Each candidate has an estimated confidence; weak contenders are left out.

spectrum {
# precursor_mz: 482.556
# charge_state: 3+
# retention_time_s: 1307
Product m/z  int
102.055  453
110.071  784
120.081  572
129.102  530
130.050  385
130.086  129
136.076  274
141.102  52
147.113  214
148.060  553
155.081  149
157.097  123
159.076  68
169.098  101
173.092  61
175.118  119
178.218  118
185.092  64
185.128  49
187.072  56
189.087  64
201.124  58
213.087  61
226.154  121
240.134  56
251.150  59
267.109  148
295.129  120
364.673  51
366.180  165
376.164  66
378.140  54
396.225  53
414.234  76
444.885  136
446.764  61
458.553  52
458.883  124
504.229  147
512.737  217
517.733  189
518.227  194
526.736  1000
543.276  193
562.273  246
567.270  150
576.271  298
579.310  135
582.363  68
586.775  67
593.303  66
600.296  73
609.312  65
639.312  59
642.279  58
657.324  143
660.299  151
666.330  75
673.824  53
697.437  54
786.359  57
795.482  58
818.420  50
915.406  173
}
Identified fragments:
148.060  y1
295.129  y2
660.299  y5
226.154  b2
157.097  b3++
414.234  b4
543.276  b5
600.296  b6
657.324  b7
786.359  b8
915.406  b9
526.736  b10++
576.271  b11++
130.050  y1-H2O
396.225  b4-H2O
639.312  b7-H2O
517.733  b10-H2O++
518.227  b10-NH3++
567.270  b11-H2O++
159.076  internal-EG-CO
185.092  internal-PS
187.072  internal-EG
189.087  internal-ST
267.109  internal-EH
366.180  internal-EHV
102.055  Imm-E
110.071  Imm-H
120.081  Imm-F
Proposed peptide: KPSTEGGEEHVFE
Confidence in the match: secure
Modified residues: none; Calculated mass: 1444.6470 Da; Explained intensity: 62%; Bond coverage: 11 of 12; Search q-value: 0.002; Residues whose order the peaks leave open: K1-P2

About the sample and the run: Sample details: run type: standard; material: synthetic tryptic peptide pool. Note that the data were acquired on Orbitrap Fusion ETD with HCD fragmentation. No biological sample was used; the peptides were synthesised.